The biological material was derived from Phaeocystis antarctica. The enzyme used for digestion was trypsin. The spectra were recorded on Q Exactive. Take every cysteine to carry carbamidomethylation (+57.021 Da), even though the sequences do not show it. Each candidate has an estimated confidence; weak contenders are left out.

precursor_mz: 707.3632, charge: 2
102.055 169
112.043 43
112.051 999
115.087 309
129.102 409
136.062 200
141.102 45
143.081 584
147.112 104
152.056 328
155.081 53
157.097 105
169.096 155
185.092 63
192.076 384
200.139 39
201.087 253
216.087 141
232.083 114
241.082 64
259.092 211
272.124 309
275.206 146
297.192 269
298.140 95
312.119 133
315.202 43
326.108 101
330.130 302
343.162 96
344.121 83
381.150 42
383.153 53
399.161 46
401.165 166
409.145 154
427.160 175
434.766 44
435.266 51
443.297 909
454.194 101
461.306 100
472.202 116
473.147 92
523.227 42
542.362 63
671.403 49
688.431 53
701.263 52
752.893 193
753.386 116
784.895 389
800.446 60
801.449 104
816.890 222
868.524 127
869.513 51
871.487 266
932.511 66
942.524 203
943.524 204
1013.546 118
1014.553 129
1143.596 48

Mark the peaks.
147.11 [y1 +K], 275.21 [y2 +K], 443.30 [y4 +PA], 542.36 [y5 +V], 671.40 [y6 +E], 800.45 [y7 +E], 871.49 [y8 +A], 942.52 [y9 +A], 1013.55 [y10 +A], 143.08 [b2 +AA], 272.12 [b3 +E], 401.17 [b4 +E], 472.20 [b5 +A], 129.10 [y1-H2O], 383.15 [b4-H2O], 454.19 [b5-H2O], 115.09 [a2], 297.19 [int(PAK)], 312.12 [int(AEE-H2O)], 330.13 [int(AEE)], 343.16 [int(EAAA)], 102.06 [E immonium], 943.52 [y9 M+1], 1014.55 [y10 M+1]

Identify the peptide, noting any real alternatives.
1. AAEEAAAEEVPAKK, firm, 99%

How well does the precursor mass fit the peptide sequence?
The mass error is -2.0 ppm, as the calculated m/z is 707.3646.

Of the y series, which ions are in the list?
y1, y2, y4, y5, y6, y7, y8, y9 and y10.